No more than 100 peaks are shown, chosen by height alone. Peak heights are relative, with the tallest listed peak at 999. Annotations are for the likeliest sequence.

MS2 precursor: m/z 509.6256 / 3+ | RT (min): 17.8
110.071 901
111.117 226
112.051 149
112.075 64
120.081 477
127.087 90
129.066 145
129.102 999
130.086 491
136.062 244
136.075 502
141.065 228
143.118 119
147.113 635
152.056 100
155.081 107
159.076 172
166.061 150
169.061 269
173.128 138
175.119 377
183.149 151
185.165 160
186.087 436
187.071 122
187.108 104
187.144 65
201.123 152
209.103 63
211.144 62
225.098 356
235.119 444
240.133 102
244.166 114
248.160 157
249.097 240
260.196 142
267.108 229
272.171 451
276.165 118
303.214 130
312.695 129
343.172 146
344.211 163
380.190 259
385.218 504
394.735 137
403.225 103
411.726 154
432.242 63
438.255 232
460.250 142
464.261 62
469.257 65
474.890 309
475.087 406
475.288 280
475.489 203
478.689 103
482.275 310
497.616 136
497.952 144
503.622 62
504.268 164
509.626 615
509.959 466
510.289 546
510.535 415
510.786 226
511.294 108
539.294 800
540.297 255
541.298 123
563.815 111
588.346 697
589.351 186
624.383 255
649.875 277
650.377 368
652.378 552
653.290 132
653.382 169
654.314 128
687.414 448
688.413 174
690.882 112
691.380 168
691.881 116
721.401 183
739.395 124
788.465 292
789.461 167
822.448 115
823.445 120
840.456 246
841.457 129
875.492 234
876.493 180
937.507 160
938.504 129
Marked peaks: 147.113 (y1 +K), 588.346 (y5), 687.414 (y6 +V), 344.211 (y6^2), 788.465 (y7 +T), 394.735 (y7^2), 875.492 (y8 +S), 438.255 (y8^2), 385.218 (b3 +LRD), 482.275 (b4 +P), 539.294 (b5 +G), 652.378 (b6 +L), 840.456 (b8 +ST), 690.882 (b13^2), 129.102 (y1-18), 130.086 (y1-17), 127.087 (b2-17^2), 464.261 (b4-18), 721.401 (b7-18), 822.448 (b8-18), 411.726 (b8-18^2), 624.383 (a6), 503.622 (parent-18^3), 509.626 (parent^3), 509.959 (parent^3 iso1), 510.289 (parent^3 iso2), 540.297 (b5 iso1), 541.298 (b5 iso2), 589.351 (y5 iso1), 653.382 (b6 iso1), 688.413 (y6 iso1), 691.380 (b13^2 iso1), 691.881 (b13^2 iso2), 823.445 (b8-18 iso1), 841.457 (b8 iso1), 876.493 (y8 iso1)
Hits:
- LRDPGLSTVGRLDK, probability 99%
Theoretical neutral mass: 1525.8576 Da; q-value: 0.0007; Neutral mass: 1525.855 Da

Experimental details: The sample was taken from Caulobacter vibrioides NA1000. Sample conditions: strain: NA1000; material: cells; genotype: wild type; time: exponential phase; medium: PYE; extract: SCX fraction, IMAC phosphopeptide enrichment. Proteolysis was carried out with trypsin. The instrument in this experiment was Q Exactive; ions were fragmented by HCD.